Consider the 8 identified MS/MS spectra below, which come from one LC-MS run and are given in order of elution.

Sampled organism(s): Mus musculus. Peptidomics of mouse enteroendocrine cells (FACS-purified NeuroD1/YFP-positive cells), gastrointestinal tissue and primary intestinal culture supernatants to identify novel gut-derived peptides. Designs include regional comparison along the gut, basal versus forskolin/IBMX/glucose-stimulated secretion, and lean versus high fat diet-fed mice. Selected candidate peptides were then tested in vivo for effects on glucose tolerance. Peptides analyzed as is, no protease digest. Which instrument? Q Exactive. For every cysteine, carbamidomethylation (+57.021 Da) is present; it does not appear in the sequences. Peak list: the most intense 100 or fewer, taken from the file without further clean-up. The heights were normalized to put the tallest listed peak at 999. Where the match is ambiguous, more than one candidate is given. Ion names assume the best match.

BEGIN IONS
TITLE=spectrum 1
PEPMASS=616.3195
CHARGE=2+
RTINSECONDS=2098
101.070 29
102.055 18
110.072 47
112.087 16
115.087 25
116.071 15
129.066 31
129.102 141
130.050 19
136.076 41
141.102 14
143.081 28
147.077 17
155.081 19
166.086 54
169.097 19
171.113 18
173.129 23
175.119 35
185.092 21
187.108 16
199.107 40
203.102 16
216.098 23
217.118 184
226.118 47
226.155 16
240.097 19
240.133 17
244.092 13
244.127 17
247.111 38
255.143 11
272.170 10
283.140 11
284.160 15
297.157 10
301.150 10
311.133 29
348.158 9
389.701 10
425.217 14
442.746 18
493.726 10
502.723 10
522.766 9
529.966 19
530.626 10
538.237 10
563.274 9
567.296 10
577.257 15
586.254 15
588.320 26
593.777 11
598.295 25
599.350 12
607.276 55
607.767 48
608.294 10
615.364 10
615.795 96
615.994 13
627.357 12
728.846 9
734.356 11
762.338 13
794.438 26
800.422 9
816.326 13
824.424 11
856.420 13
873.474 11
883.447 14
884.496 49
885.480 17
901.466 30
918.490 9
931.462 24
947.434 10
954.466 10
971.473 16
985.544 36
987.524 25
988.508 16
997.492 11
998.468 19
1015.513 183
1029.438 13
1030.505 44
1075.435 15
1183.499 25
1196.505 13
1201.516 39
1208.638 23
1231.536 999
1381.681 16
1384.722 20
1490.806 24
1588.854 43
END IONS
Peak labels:
y2	217.12
b5	599.35
b8	800.42
b9	901.47
b10	1015.51
y1-H2O	102.06
y2-H2O	199.11
b10-H2O	997.49
a2	173.13
a9	873.47
a10	987.52
R-NH3 immonium	112.09
Hits:
#1 LSRLESGGTNPT (confidence 90%)

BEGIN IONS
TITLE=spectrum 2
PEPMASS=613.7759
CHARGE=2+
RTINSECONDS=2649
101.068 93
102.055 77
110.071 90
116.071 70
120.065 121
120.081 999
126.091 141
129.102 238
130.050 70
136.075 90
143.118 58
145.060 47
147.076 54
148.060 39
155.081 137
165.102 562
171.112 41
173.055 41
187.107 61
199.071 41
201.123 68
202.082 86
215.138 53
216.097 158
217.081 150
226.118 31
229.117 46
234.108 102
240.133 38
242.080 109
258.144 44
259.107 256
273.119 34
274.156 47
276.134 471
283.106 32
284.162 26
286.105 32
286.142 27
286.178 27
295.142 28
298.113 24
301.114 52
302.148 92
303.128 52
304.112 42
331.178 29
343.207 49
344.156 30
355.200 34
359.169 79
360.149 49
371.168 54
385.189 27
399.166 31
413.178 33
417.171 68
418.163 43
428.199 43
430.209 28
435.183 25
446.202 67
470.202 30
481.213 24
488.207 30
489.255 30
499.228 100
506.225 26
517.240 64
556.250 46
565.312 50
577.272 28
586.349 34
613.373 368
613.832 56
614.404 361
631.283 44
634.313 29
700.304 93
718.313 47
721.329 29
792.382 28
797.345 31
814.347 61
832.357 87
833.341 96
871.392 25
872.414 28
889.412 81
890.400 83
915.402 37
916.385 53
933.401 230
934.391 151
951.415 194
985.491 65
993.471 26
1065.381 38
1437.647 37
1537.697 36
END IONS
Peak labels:
y1	120.07
y2	234.11
y5	435.18
y6	506.23
y9	797.35
y11	951.42
b2	276.13
b4	430.21
b5	577.27
b7	721.33
y1-H2O	102.06
y2-H2O	216.10
y2-NH3	217.08
y3-H2O	303.13
y3-NH3	304.11
y4-H2O	360.15
y5-H2O	417.17
y6-H2O	488.21
y11-H2O	933.40
y11-NH3	934.39
b2-NH3	259.11
b4-NH3	413.18
b9-NH3	832.36
int. GS	145.06
int. PG	155.08
int. SN	202.08
int. QP	226.12
int. GSAG	273.12
int. PGF	302.15
int. PGFG	359.17
int. PGFGS	446.20
int. PGFGSA	517.24
F immonium	120.08
Hits:
#1 FQPGFGSAGGSNT (confidence 99%)

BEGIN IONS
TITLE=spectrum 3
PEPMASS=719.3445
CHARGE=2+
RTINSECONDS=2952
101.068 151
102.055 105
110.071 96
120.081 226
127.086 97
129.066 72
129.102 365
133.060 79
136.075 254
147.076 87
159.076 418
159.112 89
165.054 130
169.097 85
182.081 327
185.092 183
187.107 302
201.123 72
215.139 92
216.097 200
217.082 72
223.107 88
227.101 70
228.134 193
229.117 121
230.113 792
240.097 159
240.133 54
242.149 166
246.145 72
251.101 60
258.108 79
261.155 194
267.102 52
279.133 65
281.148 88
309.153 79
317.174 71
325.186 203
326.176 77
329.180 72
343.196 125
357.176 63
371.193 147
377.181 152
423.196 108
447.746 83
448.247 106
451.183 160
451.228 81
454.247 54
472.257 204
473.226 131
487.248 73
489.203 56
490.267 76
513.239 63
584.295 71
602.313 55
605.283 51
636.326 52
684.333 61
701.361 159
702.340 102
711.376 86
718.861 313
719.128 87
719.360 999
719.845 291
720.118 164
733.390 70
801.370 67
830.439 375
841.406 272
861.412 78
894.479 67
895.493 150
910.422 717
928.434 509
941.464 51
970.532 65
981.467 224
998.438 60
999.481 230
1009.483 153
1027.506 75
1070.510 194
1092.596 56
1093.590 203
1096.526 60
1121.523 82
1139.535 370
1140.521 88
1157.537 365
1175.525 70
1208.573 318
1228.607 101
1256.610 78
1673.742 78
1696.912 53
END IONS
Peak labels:
y1	182.08
y2	281.15
y8	998.44
y10	1208.57
b2	159.08
b3	230.11
b7	711.38
b9	941.46
b10	1070.51
b11	1157.54
b12	1256.61
b4-H2O	309.15
b11-H2O	1139.54
b11-NH3	1140.52
a12	1228.61
int. AAP	240.13
E immonium	102.06
Y immonium	136.08
Hits:
#1 SAAPLDRETESVY (confidence 99%)

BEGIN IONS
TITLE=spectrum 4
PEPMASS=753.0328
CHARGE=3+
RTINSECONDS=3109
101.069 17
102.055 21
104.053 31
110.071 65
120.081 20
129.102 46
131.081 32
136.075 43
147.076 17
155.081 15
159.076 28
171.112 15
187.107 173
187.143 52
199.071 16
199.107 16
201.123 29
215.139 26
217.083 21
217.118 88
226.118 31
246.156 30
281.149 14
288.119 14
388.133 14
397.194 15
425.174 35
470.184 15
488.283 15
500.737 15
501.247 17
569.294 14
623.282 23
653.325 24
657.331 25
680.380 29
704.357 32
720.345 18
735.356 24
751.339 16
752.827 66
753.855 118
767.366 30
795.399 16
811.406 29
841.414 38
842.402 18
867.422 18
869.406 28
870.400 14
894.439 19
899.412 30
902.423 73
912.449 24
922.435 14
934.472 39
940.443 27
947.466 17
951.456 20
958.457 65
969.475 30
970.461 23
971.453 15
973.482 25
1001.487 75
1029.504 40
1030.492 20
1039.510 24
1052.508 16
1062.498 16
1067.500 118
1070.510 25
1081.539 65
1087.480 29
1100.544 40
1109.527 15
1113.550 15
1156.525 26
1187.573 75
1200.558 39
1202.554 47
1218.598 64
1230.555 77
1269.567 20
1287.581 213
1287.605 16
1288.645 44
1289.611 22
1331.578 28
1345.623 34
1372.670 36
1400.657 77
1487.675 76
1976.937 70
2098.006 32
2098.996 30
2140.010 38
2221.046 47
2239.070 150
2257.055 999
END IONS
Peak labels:
y2	281.15
y5	680.38
y6	795.40
y7	958.46
y8	1029.50
y10	1187.57
y12	1345.62
y19++	1001.49
b2	159.08
b7	657.33
b9	811.41
b10	912.45
b11	969.48
b12	1070.51
b18++	867.42
b20	1976.94
b21	2140.01
y7-H2O	940.44
b9-H2O++	397.19
b10-H2O	894.44
b11-H2O	951.46
b12-H2O	1052.51
b13-H2O	1109.53
a2	131.08
Y immonium	136.08
Hits:
#1 SAPRSTGPGTGTGTAYDRKDYV (confidence 99%)

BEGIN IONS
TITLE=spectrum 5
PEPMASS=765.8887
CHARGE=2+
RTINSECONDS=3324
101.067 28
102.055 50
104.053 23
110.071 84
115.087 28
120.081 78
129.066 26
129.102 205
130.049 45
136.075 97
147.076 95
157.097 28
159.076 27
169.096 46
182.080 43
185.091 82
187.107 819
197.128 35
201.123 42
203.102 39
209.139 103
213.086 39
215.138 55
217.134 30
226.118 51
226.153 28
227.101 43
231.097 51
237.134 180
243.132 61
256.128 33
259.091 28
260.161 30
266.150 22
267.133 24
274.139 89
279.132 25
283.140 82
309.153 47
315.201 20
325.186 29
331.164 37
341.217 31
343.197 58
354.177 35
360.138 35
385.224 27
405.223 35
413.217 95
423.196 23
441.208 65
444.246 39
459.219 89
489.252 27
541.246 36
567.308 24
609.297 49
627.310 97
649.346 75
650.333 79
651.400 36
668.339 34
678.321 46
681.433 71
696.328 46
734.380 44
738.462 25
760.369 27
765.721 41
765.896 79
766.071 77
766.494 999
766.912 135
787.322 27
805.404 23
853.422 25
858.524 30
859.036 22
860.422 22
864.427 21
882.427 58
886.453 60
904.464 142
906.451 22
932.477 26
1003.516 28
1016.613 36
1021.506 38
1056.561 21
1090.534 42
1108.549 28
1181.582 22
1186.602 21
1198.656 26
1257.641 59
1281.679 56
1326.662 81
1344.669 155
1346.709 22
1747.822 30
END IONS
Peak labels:
y2	187.11
y3	274.14
y7	627.31
y10	882.43
b2	237.13
b4	405.22
b6	649.35
b9	904.46
b12	1186.60
b13	1257.64
b14	1344.67
y2-H2O	169.10
y3-H2O	256.13
y7-H2O	609.30
y10-H2O	864.43
y12-H2O	1108.55
b9-H2O	886.45
b14-H2O	1326.66
a2	209.14
int. SP-CO	157.10
int. GT	159.08
int. SP	185.09
int. VP	197.13
int. PAP	266.15
int. PGQ	283.14
int. PGQA	354.18
int. PAPF	413.22
int. PGQAS	441.21
H immonium	110.07
F immonium	120.08
Hits:
#1 HVPAPFPGTPGQASPA (confidence 90%)

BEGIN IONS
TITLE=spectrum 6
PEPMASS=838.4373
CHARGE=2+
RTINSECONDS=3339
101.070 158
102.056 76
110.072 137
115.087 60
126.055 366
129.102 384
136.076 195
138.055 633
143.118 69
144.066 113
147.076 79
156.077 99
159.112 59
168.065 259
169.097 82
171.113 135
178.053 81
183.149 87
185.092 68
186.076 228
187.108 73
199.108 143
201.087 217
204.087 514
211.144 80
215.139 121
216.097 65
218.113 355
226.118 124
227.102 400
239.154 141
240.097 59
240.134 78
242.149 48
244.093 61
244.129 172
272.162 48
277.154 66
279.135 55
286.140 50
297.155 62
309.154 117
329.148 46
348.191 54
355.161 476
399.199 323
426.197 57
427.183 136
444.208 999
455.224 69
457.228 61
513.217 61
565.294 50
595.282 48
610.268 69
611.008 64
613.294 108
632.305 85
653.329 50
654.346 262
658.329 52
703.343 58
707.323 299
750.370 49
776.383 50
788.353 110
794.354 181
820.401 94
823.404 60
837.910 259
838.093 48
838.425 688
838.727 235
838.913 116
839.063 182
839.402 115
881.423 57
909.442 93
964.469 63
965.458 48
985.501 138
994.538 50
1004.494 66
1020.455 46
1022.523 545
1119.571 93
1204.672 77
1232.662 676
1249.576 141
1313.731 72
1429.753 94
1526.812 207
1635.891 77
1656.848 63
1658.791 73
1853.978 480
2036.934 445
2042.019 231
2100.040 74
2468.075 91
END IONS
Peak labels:
y2	218.11
y4	444.21
y6	654.35
b6	613.29
b9	909.44
b9++	455.22
b10	1022.52
b11	1119.57
b12	1232.66
y2-NH3	201.09
y3-H2O	329.15
y4-H2O	426.20
y4-NH3	427.18
b2-NH3	169.10
b6-H2O	595.28
b8-H2O	820.40
a12	1204.67
int. PQA	297.16
int. PEQ	355.16
int. PLPEQ	565.29
Q immonium	101.07
E immonium	102.06
Hits:
#1 KGSPDQPQALPLPEQA (confidence 90%)

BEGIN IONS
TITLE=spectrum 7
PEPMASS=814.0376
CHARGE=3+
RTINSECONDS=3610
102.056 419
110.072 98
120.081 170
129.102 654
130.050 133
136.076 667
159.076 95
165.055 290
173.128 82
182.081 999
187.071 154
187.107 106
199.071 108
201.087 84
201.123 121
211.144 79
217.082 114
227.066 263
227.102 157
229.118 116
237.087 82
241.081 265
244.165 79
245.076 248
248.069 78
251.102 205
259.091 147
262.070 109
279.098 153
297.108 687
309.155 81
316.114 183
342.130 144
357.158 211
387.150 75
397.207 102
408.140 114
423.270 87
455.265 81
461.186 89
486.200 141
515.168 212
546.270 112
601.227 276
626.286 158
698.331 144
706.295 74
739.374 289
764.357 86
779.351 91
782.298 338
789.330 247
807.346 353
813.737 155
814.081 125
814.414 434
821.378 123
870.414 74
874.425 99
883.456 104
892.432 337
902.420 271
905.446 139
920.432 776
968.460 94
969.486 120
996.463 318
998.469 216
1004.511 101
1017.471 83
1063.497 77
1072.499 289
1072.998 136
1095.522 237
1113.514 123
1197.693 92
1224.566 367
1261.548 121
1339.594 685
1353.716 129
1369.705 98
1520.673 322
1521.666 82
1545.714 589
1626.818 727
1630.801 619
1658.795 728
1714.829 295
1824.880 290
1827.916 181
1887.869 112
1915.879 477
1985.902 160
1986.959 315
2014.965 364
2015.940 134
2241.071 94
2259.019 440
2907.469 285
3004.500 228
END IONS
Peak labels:
y1	182.08
y2	297.11
y6	782.30
y12	1520.67
b5	546.27
b6	706.30
b7	807.35
b8	920.43
b11	1261.55
b13	1545.71
b14	1658.80
b16	1915.88
b17	2014.97
b18++	1072.50
b19	2259.02
y2-H2O	279.10
y3-H2O	408.14
b7-H2O	789.33
b8-H2O	902.42
b13-H2O++	764.36
b18-H2O++	1063.50
a2	129.10
a7	779.35
a8	892.43
a14	1630.80
a17	1986.96
int. GT	159.08
int. VE-CO	201.12
int. LP	211.14
int. ED-CO	217.08
int. ED-H2O	227.07
int. PE	227.10
int. VE	229.12
int. ED	245.08
int. PED	342.13
int. PCV	357.16
int. PCVE	486.20
int. PCVED	601.23
int. PEDQR	626.29
int. PEDQRL	739.37
E immonium	102.06
Y immonium	136.08
b18++ iso1	1073.00
y12 iso1	1521.67
Hits:
#1 VGTKCCTLPEDQRLPCVEDY (confidence 99%)

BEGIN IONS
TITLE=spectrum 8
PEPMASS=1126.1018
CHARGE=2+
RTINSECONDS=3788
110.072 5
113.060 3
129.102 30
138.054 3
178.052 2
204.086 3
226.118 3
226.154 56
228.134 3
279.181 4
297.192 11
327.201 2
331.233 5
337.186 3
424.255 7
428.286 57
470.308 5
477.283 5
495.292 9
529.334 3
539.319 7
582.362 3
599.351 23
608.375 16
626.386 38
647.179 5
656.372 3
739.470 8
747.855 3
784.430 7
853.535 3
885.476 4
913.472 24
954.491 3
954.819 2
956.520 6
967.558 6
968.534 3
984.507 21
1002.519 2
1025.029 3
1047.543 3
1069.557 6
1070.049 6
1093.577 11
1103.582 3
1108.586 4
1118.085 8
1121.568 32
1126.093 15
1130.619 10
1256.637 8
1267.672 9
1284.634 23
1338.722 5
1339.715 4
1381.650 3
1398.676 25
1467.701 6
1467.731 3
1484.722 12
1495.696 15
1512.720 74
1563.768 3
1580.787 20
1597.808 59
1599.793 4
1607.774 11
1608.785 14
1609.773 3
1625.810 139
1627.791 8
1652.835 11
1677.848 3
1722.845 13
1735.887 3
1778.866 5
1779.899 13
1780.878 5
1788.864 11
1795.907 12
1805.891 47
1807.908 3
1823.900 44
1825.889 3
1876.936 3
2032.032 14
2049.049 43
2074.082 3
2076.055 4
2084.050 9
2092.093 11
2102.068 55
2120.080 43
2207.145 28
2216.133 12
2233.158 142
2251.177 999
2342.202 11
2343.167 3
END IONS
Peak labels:
y3	331.23
y4	428.29
y5	529.33
y6	626.39
y7	739.47
y9	967.56
y10	1130.62
y11	1267.67
y12	1338.72
y15	1652.84
b4	470.31
b5	599.35
b6	656.37
b7	784.43
b8	913.47
b9	984.51
b10	1121.57
b11	1284.63
b12	1398.68
b13	1512.72
b14	1625.81
b15	1722.85
b16	1823.90
b18	2049.05
b18++	1025.03
b19	2120.08
y6-H2O	608.38
b12-NH3	1381.65
b13-NH3	1495.70
b13-H2O++	747.86
b14-NH3	1608.79
b16-H2O	1805.89
b18-NH3	2032.03
b19-H2O	2102.07
a8	885.48
a9	956.52
a10	1093.58
a11	1256.64
a13	1484.72
a14	1597.81
a16	1795.91
a19	2092.09
parent++	1126.09
parent	2251.18
int. PKA	297.19
int. TPK	327.20
int. PTPK	424.26
int. PTPKA	495.29
H immonium	110.07
y12 iso1	1339.72
Hits:
#1 RSLLEGQEAHYNNLPTPKAI (confidence 90%)